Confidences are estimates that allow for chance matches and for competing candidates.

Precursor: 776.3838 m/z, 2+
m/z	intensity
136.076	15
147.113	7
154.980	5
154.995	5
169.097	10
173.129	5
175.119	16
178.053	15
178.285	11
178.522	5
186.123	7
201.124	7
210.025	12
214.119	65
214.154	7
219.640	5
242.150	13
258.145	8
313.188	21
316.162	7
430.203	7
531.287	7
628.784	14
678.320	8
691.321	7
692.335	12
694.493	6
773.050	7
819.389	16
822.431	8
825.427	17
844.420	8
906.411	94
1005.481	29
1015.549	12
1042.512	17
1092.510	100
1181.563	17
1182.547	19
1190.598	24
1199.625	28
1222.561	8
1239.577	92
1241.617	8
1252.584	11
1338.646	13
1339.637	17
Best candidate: VNVFSVSQC(+57.02)ENIR [99%]
Formula: C65H106N20O22S
Error: +1.2 ppm
Backbone bonds with an ion: 9 of 12
From protein: Origin recognition complex subunit 3 (Orc3, Q9JK30)
Location: 361-373
Residues the ladder does not order: V1-N2, E10-I12
Identified fragments:
136.076	15	?
147.113	7	?
154.980	5	?
154.995	5	?
169.097	10	?
173.129	5	?
175.119	16	y1
178.053	15	?
178.285	11	?
178.522	5	?
186.123	7	a2
201.124	7	?
210.025	12	?
214.119	65	b2
214.154	7	?
219.640	5	?
242.150	13	?
258.145	8	?
313.188	21	b3
316.162	7	?
430.203	7	?
531.287	7	y4
628.784	14	?
678.320	8	?
691.321	7	y5
692.335	12	?
694.493	6	?
773.050	7	?
819.389	16	y6
822.431	8	?
825.427	17	?
844.420	8	b8-17
906.411	94	y7
1005.481	29	y8
1015.549	12	?
1042.512	17	?
1092.510	100	y9
1181.563	17	?
1182.547	19	?
1190.598	24	?
1199.625	28	?
1222.561	8	y10-17
1239.577	92	y10
1241.617	8	?
1252.584	11	?
1338.646	13	y11
1339.637	17	?

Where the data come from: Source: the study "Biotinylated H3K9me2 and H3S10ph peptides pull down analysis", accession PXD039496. Taxon: Mus musculus. The sample: strain: EGFP-SSC cell line; material: spermatogonial stem cell lysate; treatment: H3K9me2 peptide bait; time: 48 h differentiation co-culture; extract: biotin-streptavidin peptide pull-down, on-bead digest. The sample was digested using trypsin. Mass spectrometer: Orbitrap Fusion Lumos. Charge deconvolution was applied to those fragments whose charge was readable.